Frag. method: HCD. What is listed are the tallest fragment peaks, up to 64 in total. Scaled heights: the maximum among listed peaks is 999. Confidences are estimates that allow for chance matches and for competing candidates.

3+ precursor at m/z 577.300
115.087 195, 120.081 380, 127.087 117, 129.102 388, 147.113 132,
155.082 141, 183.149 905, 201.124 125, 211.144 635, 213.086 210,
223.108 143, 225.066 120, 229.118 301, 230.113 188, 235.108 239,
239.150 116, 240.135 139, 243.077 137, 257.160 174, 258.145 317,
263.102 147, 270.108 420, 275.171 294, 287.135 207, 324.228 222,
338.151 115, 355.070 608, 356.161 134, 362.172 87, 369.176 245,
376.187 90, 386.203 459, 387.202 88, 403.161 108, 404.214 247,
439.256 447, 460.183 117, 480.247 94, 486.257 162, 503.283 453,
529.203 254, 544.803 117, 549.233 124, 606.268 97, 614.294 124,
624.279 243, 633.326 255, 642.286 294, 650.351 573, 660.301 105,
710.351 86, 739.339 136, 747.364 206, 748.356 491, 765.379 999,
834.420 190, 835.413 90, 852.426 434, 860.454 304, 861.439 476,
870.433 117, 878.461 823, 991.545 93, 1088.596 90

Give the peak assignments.
mz,ion
765.379,y6
183.149,internal-IP-CO
878.461,y7
211.144,internal-IP
650.351,y5
748.356,y6-NH3
861.439,y7-NH3
386.203,y3-H2O
503.283,y4
439.256,internal-PILD
852.426,b7
129.102,y1-H2O
120.081,imm(F)
258.145,y2-NH3
860.454,y7-H2O
229.118,internal-LD
275.171,y2
642.286,b5
633.326,y5-NH3
529.203,b4
404.214,y3
624.279,b5-H2O
235.108,internal-DF-CO
324.228,internal-IPI
747.364,y6-H2O
834.420,b7-H2O
257.160,y2-H2O
486.257,y4-NH3
263.102,internal-DF
739.339,b6
147.113,y1
201.124,internal-SI
614.294,a5
544.803,y9++
991.545,y8
376.187,internal-LDF
1088.596,y9
387.202,internal-WSI
362.172,internal-DFV

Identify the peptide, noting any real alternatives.
(+43.01)-PDWSIPILDFVEQK
Confidence in the match: 99%

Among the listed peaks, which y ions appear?
y1, y2, y3, y4, y5, y6, y7, y8 and y9.

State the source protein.
Cilia- and flagella-associated protein 36 (CFAP36, Q96G28), residues 23 to 36.

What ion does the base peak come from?
The peak at m/z 765.379 comes from y6, that is, the last 6 residues (DFVEQK), charge 1+.